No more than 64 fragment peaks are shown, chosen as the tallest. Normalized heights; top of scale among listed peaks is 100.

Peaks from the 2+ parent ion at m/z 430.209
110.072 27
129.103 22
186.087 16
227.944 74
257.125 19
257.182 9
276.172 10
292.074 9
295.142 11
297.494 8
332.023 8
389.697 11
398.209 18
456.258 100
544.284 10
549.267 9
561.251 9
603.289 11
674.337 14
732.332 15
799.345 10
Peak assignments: {"456.26": "y4", "603.29": "y5 +M(+15.99)", "674.34": "y6 +A", "186.09": "b2 +AN", "257.13": "b3 +A", "398.21": "parent-CH4SO^2+"}
Best match: ANAM(+15.99)PSPR (fairly high)
Modified residues: oxidation on M4
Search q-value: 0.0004
Order not fixed by the main ion series: A1-N2, P5-R8

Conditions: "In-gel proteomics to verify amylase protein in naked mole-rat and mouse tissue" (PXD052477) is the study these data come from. The study covers Mus musculus and Heterocephalus glaber. Experimental condition: extract: in-gel tryptic digest. The peptides come from proteins digested with trypsin. For these measurements the instrument was Orbitrap Exploris 480 and fragmentation was done by HCD.